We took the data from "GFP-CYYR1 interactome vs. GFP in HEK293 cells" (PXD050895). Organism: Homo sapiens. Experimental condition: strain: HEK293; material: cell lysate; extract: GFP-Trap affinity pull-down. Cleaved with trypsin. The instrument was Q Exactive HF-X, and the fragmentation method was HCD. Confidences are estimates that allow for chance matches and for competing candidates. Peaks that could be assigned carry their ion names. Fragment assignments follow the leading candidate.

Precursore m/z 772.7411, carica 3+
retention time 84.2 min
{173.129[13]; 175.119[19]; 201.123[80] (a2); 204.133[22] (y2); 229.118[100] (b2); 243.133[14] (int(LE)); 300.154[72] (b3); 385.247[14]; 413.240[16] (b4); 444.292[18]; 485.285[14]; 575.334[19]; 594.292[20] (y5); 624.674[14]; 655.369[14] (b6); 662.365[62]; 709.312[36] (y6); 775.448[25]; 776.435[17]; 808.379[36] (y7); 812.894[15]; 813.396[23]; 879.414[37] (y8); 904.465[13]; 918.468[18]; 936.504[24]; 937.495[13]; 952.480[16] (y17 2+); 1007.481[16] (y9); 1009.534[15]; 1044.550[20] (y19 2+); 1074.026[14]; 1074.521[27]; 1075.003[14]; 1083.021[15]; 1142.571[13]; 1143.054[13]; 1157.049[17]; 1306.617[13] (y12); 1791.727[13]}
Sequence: VEAILEKVQGLEQAVDNFEGK
Reliability: 99%
Formula: C102H166N26O35
Monoisotopic mass: 2315.2009 Da
Mass error: +0.2 ppm
Cleavages seen: 11 of 20
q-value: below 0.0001
Residues whose order the peaks leave open: V1-E2, L5-E6, K7-Q9, G10-E12, N17-E19, G20-K21